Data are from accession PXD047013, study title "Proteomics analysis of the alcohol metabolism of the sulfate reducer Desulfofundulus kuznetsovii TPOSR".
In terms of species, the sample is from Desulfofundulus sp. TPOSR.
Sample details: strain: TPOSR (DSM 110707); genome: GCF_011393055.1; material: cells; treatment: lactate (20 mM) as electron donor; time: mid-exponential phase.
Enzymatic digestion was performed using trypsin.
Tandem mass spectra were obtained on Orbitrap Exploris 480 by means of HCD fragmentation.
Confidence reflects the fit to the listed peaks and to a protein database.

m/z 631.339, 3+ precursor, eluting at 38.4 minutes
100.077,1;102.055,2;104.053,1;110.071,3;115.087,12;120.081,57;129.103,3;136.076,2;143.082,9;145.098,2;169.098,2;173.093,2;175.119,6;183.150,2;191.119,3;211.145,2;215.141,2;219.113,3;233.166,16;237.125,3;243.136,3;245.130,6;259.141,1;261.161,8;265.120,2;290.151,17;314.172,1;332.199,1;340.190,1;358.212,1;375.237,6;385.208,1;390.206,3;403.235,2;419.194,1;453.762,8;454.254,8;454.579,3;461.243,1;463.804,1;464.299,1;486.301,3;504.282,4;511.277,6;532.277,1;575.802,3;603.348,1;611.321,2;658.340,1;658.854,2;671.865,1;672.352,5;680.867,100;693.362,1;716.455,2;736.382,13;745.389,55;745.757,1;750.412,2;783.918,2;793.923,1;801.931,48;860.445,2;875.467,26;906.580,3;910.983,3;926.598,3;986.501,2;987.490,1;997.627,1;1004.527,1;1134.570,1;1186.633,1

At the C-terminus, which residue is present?
It is arginine (R).

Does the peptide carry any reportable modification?
None to report.

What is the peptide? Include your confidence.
{"AAFLEPLEDRFVEVTR": "99%"}

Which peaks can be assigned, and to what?
175.119: y1+
375.237: y3+
504.282: y4+
603.348: y5+
750.412: y6+
453.762: y7++
511.277: y8++
575.802: y9++
680.867: y11++
745.389: y12++
801.931: y13++
875.467: y14++
910.983: y15++
143.082: b2+
290.151: b3+
403.235: b4+
532.277: b5+
259.141: y2-NH3+
358.212: y3-NH3+
1004.527: y8-NH3+
671.865: y11-H2O++
672.352: y11-NH3++
736.382: y12-H2O++
611.321: b6-H2O+
115.087: a2+
183.150: int(PL-CO)
191.119: int(AF-CO)
211.145: int(PL)
215.141: int(LE-CO)
219.113: int(AF)
233.166: int(FL-CO)
243.136: int(LE)
261.161: int(FL)
332.199: int(AFL)
340.190: int(LEP)
390.206: int(FLE)
461.243: int(AFLE)
102.055: immonium E
120.081: immonium F

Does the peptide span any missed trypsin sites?
1 left uncut: after R10.

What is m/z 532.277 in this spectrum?
That peak, m/z 532.277, is b5+: the first 5 residues (AAFLE), charge 1+.